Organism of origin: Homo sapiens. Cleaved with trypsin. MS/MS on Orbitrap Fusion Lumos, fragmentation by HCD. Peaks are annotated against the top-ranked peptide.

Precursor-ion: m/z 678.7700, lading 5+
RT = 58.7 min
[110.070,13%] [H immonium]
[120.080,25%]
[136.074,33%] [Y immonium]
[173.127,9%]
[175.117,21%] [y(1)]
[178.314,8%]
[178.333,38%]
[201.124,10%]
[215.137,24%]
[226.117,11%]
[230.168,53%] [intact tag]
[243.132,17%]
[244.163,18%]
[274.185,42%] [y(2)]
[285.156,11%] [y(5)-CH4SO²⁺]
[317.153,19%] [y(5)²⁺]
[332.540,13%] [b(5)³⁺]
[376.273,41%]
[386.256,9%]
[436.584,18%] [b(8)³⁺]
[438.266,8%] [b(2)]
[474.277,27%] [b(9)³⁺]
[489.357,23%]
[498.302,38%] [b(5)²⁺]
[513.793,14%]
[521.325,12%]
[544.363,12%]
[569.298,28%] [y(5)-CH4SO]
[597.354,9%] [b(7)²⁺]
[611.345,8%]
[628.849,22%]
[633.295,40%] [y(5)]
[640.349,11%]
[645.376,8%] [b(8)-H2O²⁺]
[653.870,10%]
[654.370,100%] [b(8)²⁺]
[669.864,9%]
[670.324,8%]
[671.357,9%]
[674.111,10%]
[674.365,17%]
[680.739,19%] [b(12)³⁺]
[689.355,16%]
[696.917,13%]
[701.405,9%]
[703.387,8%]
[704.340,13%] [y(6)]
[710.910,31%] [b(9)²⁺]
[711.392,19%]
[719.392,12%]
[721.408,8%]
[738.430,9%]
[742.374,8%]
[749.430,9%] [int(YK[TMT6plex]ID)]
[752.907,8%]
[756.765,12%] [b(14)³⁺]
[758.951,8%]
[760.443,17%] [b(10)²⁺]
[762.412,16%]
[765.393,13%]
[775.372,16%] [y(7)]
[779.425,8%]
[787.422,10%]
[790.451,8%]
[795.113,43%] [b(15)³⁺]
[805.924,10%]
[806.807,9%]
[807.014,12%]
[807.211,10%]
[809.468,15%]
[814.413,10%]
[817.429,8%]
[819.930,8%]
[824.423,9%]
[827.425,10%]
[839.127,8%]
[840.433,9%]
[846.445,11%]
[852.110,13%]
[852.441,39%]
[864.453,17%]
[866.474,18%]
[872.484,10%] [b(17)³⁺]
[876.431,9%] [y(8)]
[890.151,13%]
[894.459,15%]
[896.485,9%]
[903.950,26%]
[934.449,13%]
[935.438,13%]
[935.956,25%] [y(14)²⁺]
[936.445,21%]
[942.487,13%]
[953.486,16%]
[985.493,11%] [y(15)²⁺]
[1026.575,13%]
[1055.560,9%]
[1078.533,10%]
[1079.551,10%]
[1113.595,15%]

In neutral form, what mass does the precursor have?
M = (m/z − 1.00728) × 5 = 3388.814 Da.

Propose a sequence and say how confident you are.
[TMT6plex]-HAEK[TMT6plex]APTNIVYK[TMT6plex]IDDMTAAPM[Oxidation]DVR
Conf.: 99%

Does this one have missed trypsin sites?
2 missed: after K4 and K12.

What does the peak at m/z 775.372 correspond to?
Peak at m/z 775.372, assigned y(7): the last 7 residues (AAPMDVR), charge 1+.

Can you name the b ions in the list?
b2, b5, b7, b8, b9, b10, b12, b14, b15 and b17.

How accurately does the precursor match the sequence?
The expected m/z is 678.7691, making the error +1.3 ppm.